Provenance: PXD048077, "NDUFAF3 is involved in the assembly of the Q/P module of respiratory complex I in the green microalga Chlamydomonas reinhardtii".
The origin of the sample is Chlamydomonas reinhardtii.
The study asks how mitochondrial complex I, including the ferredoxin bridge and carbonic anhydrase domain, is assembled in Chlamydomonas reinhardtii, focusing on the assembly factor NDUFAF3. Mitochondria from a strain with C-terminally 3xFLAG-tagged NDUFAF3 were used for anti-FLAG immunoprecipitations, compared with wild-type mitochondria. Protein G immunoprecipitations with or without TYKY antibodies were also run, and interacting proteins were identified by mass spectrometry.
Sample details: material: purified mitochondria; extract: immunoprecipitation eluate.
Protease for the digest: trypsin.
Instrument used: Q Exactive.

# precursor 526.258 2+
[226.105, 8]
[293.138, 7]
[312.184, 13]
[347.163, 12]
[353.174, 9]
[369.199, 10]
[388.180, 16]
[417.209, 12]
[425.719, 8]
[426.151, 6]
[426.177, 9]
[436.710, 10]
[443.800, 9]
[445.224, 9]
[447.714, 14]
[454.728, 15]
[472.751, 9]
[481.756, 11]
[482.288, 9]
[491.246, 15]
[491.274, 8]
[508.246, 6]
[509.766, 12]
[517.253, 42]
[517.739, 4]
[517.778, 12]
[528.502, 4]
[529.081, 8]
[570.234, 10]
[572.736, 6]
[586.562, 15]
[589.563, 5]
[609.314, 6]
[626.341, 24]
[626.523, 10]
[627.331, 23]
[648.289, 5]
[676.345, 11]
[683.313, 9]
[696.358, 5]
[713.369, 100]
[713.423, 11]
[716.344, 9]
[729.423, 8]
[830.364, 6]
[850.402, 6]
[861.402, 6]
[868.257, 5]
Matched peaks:
312.184	y(2)+
369.199	y(3)+
482.288	y(4)+
626.341	y(6)+
713.369	y(7)+
425.719	y(8)++
426.177	b(5)+
570.234	b(7)+
683.313	b(8)+
609.314	y(6)-NH3+
696.358	y(7)-NH3+
417.209	y(8)-NH3++
445.224	y(9)-H2O++
517.253	precursor-H2O++
517.739	precursor-NH3++
Best hit: GSGHSSGLGHR 99%
Modifications: none
Theoretical neutral mass: 1050.4955 Da
Share of listed intensity explained: 46%
Cleavages seen: 6 of 10
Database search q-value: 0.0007
Protein match: Hornerin (HRNR, Q86YZ3)
Species: Homo sapiens
Observed mass: 1050.501 Da
Peptide ends: one end was not made by the enzyme
Residues whose order the peaks leave open: G1-G3, S6-G7, H10-R11